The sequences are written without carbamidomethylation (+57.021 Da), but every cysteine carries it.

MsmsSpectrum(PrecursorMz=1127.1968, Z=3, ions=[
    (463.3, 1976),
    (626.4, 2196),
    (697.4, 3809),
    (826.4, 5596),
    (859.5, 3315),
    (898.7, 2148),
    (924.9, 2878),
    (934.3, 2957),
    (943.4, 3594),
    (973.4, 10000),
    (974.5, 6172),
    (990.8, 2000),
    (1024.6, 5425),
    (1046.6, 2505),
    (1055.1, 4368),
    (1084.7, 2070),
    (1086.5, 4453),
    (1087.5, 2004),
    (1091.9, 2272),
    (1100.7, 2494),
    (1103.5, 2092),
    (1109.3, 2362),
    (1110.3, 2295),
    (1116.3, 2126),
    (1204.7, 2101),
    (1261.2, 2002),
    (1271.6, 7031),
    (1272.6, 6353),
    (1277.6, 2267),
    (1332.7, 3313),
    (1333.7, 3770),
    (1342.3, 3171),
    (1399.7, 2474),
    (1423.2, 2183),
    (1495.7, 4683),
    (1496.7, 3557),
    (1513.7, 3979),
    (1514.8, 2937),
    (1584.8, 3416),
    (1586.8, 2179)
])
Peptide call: YENKPNICVTLYGDGAANQGQLFEAYNMAK (prob. 90%)
Modifications: only the fixed ones; Monoisotopic mass: 3378.5649 Da; Intensity explained: 79%
Explained peaks: y4 = 463.3; y5 = 626.4; y6 = 697.4; y7 = 826.4; b7 = 859.5; b16++ = 898.7; b17-H2O++ = 924.9; y18++ = 943.4; y8 = 973.4; y8 M+1 = 974.5; b18++ = 990.8; y19++ = 1024.6; b19++ = 1055.1; y9 = 1086.5; y9 M+1 = 1087.5; y23++ = 1261.2; y11 = 1271.6; y11 M+1 = 1272.6; b23++ = 1277.6; b11 = 1332.7; b24++ = 1342.3; y12 = 1399.7; y26++ = 1423.2; b12 = 1495.7; b12 M+1 = 1496.7; y13 = 1513.7; y13 M+1 = 1514.8; y14 = 1584.8

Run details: Sample organism: Magallana gigas. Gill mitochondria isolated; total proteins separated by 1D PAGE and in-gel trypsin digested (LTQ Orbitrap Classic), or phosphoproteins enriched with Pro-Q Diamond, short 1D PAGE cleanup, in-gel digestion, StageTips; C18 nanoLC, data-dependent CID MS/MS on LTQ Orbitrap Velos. The digesting enzyme was trypsin. Fragment masses are of low resolution, good to about 0.5 m/z.